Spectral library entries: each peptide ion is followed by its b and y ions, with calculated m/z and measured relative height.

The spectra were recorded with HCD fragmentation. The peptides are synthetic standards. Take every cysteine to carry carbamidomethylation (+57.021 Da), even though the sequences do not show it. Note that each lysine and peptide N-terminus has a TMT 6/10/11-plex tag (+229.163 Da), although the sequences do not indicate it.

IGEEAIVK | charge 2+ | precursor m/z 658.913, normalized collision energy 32
343.254(72.0) "b1",
376.276(88.0) "y1",
400.276(19.0) "b2",
475.344(68.0) "y2",
529.318(47.0) "b3",
588.428(36.0) "y3",
658.361(53.0) "b4",
729.398(60.0) "b5",
788.508(39.0) "y5",
842.482(68.0) "b6",
917.551(13.0) "y6",
941.551(44.0) "b7",
974.572(100.0) "y7"

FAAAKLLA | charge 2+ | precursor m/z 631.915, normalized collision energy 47
203.139(1.0) "y2",
377.239(100.0) "b1",
448.276(89.0) "b2",
474.308(42.0) "b5++",
519.313(98.0) "b3",
530.850(11.0) "b6++",
587.392(2.0) "b7++",
590.350(62.0) "b4",
673.481(13.0) "y4",
744.518(10.0) "y5",
815.555(8.0) "y6",
886.592(7.0) "y7"

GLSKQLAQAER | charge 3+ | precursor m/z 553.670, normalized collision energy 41
175.119(100.0) "y1",
287.192(20.0) "b1",
304.162(6.0) "y2",
375.199(9.0) "y3",
400.276(15.0) "b2",
422.786(31.0) "b4++",
486.816(79.0) "b5++",
487.308(45.0) "b3",
503.257(9.0) "y4",
543.358(60.0) "b6++",
574.294(21.0) "y5",
578.876(58.0) "b7++",
586.851(6.0) "y8++",
630.367(13.0) "y9++",
642.906(56.0) "b8++",
678.424(17.0) "b9++",
686.909(7.0) "y10++",
687.378(18.0) "y6",
742.945(32.0) "b10++",
815.437(17.0) "y7",
972.624(6.0) "b5",
1172.695(3.0) "y8"